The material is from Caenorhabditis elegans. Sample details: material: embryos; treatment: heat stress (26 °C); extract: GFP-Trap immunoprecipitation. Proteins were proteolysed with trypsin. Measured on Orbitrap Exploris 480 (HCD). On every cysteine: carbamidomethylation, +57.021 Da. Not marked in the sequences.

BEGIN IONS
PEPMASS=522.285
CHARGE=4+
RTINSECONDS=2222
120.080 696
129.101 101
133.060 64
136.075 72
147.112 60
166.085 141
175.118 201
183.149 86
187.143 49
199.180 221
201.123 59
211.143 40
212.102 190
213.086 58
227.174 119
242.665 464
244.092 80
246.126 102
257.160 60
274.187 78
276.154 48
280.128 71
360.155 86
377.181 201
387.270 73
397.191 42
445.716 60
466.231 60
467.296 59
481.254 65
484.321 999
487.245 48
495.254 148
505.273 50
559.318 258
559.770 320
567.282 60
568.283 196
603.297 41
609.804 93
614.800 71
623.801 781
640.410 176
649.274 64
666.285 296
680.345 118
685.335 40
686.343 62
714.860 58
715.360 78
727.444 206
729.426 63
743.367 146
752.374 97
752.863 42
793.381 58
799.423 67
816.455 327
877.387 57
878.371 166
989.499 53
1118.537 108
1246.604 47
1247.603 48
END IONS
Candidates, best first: {"CIHRPEPVEQLSGVPIVR": "near certain, 99%"}
Matched intensity: 56% | Cleavages seen: 14 of 17 | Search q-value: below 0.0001 | Order taken from the database: C1-H3, P5-E6
Assigned peaks: 175.118 y1 | 183.149 internal PI-CO | 201.123 internal LS | 211.143 internal PI | 242.665 y4++ | 246.126 a2 | 257.160 y2-NH3 | 274.187 y2 | 387.270 y3 | 397.191 b6++ | 445.716 b7++ | 467.296 y4-NH3 | 484.321 y4 | 495.254 b8++ | 559.318 y15+++ | 559.770 b9++ | 567.282 b4 | 614.800 b10-H2O++ | 623.801 b10++ | 640.410 y6 | 680.345 b11++ | 714.860 b12-H2O++ | 715.360 b12-H2O++ M+1 | 727.444 y7 | 743.367 b13-H2O++ | 752.374 b13++ | 793.381 b6 | 989.499 b8 | 1118.537 b9 | 1246.604 b10 | 1247.603 b10 M+1